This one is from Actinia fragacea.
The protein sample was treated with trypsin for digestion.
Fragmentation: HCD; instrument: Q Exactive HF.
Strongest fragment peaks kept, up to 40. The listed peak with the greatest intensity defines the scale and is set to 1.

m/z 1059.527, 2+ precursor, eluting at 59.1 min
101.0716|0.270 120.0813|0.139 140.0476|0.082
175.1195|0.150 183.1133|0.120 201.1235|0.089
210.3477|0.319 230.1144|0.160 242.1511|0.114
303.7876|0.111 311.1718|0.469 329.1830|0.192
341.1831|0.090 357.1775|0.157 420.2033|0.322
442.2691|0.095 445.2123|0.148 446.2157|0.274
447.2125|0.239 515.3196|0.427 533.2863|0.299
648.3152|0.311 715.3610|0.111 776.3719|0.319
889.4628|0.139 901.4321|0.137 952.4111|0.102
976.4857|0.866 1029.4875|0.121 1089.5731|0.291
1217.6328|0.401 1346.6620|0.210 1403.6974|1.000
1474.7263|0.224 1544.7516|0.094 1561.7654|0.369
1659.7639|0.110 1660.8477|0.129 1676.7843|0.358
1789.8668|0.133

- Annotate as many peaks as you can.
  y1 +R at 175.1195, y3 +NM at 420.2033, y4 +I at 533.2863, y5 +D at 648.3152, y6 +Q at 776.3719, y7 +L at 889.4628, y8 +S at 976.4857, y9 +I at 1089.5731, y10 +Q at 1217.6328, y11 +E at 1346.6620, y12 +G at 1403.6974, y13 +A at 1474.7263, y14 +S at 1561.7654, y15 +D at 1676.7843, y16 +L at 1789.8668, b2 +VT at 201.1235, b3 +Q at 329.1830, b4 +L at 442.2691, b7 +DSA at 715.3610, b9 +GE at 901.4321, b10 +Q at 1029.4875, y14-NH3 at 1544.7516, y15-NH3 at 1659.7639, b2-H2O at 183.1133, b3-H2O at 311.1718, internal TQ at 230.1144, internal QL at 242.1511, internal QLD at 357.1775, Q immonium at 101.0716

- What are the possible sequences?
  VTQLDSAGEQISLQDINMR - very high

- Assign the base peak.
  At m/z 1403.6974: y12, corresponding to the last 12 residues (GEQISLQDINMR), charge 1+.